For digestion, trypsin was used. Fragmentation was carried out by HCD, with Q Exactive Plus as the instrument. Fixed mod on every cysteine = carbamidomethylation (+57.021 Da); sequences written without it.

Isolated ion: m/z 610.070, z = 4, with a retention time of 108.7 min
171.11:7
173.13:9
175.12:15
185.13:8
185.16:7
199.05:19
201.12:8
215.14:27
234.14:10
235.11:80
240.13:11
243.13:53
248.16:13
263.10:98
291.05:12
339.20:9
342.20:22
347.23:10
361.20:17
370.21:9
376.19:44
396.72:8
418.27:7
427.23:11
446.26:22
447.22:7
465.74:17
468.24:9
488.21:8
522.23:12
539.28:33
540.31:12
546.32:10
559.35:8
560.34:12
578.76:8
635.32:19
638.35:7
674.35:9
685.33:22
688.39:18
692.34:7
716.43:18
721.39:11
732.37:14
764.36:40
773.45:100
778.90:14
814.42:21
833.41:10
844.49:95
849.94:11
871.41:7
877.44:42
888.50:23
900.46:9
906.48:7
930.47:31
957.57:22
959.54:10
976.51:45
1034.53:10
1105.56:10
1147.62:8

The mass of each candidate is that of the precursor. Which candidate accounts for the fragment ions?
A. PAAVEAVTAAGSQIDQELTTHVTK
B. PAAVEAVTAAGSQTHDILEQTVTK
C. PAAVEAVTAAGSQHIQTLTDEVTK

C fits best.

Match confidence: 99%
Annotation:
y19-H2O++ 976.51
b6 539.28
y15++ 814.42
y14++ 778.90
y2 248.16
b8-H2O 721.39
y16++ 849.94
b3 240.13
y3 347.23
y9 1034.53
b5 468.24
b4 339.20
y17++ 900.46
y10 1147.62
y6 692.34
y8 906.48
b7 638.35